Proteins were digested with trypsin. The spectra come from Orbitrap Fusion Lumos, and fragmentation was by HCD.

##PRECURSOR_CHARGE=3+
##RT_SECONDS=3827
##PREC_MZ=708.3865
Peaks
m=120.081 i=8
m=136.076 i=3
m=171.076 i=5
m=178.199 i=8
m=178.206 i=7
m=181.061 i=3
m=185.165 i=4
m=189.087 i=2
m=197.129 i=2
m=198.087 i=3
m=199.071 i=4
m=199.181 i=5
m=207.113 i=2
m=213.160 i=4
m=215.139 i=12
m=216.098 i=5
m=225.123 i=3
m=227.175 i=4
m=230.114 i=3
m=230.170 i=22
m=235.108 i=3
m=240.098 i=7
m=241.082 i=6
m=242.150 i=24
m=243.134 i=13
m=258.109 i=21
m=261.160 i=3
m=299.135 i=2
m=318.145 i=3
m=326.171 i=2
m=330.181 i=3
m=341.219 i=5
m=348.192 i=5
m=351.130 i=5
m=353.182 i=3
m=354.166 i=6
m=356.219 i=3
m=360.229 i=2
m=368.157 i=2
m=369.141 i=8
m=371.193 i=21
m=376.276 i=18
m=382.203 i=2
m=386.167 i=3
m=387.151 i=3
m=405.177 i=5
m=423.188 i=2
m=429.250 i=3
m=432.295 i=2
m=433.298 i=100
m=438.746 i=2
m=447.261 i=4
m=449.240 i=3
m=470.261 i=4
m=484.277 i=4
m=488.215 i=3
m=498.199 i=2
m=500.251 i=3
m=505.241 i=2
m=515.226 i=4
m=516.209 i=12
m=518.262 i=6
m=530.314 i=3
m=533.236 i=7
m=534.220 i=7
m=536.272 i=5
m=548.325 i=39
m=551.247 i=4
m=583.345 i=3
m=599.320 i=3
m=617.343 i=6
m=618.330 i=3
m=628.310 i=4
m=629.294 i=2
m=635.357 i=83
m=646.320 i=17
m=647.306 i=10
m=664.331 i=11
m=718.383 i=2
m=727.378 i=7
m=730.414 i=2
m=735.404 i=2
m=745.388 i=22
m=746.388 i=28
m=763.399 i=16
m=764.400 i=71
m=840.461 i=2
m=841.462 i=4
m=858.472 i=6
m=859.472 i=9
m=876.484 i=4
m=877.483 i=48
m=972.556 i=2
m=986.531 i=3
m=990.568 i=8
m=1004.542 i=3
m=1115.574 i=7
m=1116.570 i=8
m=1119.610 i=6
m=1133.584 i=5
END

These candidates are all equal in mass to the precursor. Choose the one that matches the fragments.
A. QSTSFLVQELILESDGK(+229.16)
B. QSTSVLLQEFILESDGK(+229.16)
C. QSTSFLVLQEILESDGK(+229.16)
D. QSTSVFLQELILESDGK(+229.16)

Final answer: C, QSTSFLVLQEILESDGK(+229.16).

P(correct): 99%
Matched peaks:
  120.081 immonium F
  171.076 internal-ST-H2O
  185.165 internal-LV-CO
  189.087 internal-ST
  198.087 b2-H2O
  199.071 b2-NH3
  199.181 internal-IL-CO
  207.113 internal-SF-CO
  213.160 internal-LV
  215.139 internal-EI-CO
  216.098 b2
  225.123 internal-EI-H2O
  227.175 internal-IL
  230.114 internal-QE-CO
  230.170 whole tag
  235.108 internal-SF
  240.098 internal-QE-H2O
  242.150 internal-LQ
  243.134 internal-EI
  258.109 internal-QE
  261.160 internal-FL
  299.135 b3-H2O
  330.181 internal-SFL-H2O
  341.219 internal-VLQ
  348.192 internal-SFL
  353.182 internal-LQE-H2O
  356.219 internal-EIL
  360.229 internal-FLV
  371.193 internal-LQE
  376.276 y1
  386.167 b4-H2O
  387.151 b4-NH3
  423.188 internal-STSF
  433.298 y2
  447.261 internal-SFLV
  449.240 internal-TSFL
  470.261 internal-VLQE
  484.277 internal-LQEI
  530.314 y3-H2O
  533.236 b5-H2O
  534.220 b5-NH3
  548.325 y3
  551.247 b5
  617.343 y4-H2O
  618.330 y4-NH3
  635.357 y4
  646.320 b6-H2O
  647.306 b6-NH3
  664.331 b6
  730.414 y11²⁺
  735.404 a7
  745.388 b7-H2O
  746.388 y5-H2O
  763.399 b7
  764.400 y5
  858.472 b8-H2O
  876.484 b8
  877.483 y6
  972.556 y7-H2O
  986.531 b9-H2O
  990.568 y7
  1004.542 b9
  1115.574 b10-H2O
  1116.570 b10-H2O iso1
  1119.610 y8
  1133.584 b10